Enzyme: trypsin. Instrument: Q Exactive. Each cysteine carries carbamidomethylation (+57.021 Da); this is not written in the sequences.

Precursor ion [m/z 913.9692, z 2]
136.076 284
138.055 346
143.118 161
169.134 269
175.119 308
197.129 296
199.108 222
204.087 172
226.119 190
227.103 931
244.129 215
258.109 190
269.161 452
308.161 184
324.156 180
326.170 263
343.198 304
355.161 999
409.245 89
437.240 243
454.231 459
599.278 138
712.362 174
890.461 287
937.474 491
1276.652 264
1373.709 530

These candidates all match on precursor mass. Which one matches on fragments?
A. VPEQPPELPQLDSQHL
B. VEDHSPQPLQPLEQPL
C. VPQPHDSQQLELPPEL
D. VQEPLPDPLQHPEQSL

Choice A (VPEQPPELPQLDSQHL). Per candidate, the matched b and y ions number 10 for A, 0 for B, 1 for C and 2 for D.

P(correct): 0.99
Ion assignments: a2 at 169.134, b2 at 197.129, int PE-CO at 199.108, int QP at 226.119, int PE at 227.103, int EQ at 258.109, y2 at 269.161, b3-H2O at 308.161, int PPE at 324.156, b3 at 326.170, int PEQ at 355.161, int PPEL at 437.240, b4 at 454.231, y5 at 599.278, y6 at 712.362, b8 at 890.461, y8 at 937.474, y11 at 1276.652, y12 at 1373.709